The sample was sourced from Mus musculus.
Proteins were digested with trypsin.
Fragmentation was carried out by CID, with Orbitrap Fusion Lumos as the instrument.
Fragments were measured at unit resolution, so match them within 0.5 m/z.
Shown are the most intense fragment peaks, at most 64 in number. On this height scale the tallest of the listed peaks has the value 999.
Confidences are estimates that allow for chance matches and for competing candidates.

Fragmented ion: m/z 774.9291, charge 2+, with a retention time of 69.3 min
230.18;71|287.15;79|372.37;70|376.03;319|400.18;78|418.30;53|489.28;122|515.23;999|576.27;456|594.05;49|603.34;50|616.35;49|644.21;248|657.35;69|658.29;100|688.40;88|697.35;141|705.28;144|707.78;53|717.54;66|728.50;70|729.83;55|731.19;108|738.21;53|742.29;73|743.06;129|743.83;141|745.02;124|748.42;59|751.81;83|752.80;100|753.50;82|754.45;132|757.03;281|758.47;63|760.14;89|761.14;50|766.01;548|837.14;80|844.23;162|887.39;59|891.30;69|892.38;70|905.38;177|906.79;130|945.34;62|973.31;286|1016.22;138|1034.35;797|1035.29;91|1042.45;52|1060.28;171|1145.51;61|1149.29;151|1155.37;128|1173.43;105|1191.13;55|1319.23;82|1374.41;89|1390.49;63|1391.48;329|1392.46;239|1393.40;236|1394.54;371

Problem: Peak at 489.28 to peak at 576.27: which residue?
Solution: The observed gap, 86.99, agrees with the residue mass of serine (S), 87.03.

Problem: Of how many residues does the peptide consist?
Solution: 10 residues long.

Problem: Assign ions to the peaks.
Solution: y1 at 376.03, y2 at 489.28, y3 at 576.27, y4 at 705.28, y6 at 905.38, y7 at 1034.35, y8 at 1149.29, b1 at 287.15, b2 at 400.18, b3 at 515.23, b4 at 644.21, b6 at 844.23, b7 at 973.31, b8 at 1060.28, b9 at 1173.43, y4-NH3 at 688.40, y5-H2O at 758.47, y6-H2O at 887.39, b8-H2O at 1042.45, b9-H2O at 1155.37, a4 at 616.35, a7 at 945.34, a9 at 1145.51, parent-H2O++ at 766.01, y7 M+1 at 1035.29

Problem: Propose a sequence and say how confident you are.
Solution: (tmt)-GLDEEAESLK(tmt)
Chance of being right: 99%

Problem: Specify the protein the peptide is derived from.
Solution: Coatomer subunit alpha (Copa, Q8CIE6), residues 766 to 775.